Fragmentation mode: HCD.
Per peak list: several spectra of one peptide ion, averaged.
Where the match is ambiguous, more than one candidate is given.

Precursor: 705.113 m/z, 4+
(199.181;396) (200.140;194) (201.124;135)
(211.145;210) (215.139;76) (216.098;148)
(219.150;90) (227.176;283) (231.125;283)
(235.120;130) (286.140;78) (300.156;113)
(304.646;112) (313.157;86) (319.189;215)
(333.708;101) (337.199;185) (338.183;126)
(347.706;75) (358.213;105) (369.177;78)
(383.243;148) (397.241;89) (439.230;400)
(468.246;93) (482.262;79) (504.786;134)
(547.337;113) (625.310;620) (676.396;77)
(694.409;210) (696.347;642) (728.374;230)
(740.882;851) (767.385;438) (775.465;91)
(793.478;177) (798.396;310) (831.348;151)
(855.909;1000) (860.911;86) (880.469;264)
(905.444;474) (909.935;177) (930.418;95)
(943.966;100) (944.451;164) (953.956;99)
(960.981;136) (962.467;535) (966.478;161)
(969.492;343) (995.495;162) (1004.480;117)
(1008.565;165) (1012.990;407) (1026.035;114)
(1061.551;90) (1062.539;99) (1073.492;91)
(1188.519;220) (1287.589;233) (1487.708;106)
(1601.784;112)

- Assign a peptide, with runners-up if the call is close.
  AKHPLFVTNVDDTRLDDIAAWTYR
Confidence: secure

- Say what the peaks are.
  m/z 200.140: b2
m/z 201.124: internal VT
m/z 211.145: internal PL
m/z 216.098: internal TN
m/z 235.120: internal HP
m/z 300.156: internal DIA
m/z 304.646: y4-NH3(2+)
m/z 313.157: y4(2+)
m/z 319.189: b3-H2O
m/z 337.199: b3
m/z 338.183: y2
m/z 347.706: b6(2+)
m/z 358.213: internal PLF
m/z 397.241: b7(2+)
m/z 439.230: y3
m/z 504.786: b9(2+)
m/z 547.337: b5
m/z 625.310: y4
m/z 676.396: b6-H2O
m/z 694.409: b6
m/z 696.347: y5
m/z 740.882: y12(2+)
m/z 767.385: y6
m/z 775.465: b7-H2O
m/z 793.478: b7
m/z 798.396: y13(2+)
m/z 855.909: y14(2+)
m/z 880.469: y7
m/z 905.444: y15(2+)
m/z 953.956: y16-NH3(2+)
m/z 960.981: b17-NH3(2+)
m/z 962.467: y16(2+)
m/z 969.492: b17(2+)
m/z 995.495: y8
m/z 1004.480: y17-NH3(2+)
m/z 1008.565: b9
m/z 1012.990: y17(2+)
m/z 1026.035: b18(2+)
m/z 1061.551: b19(2+)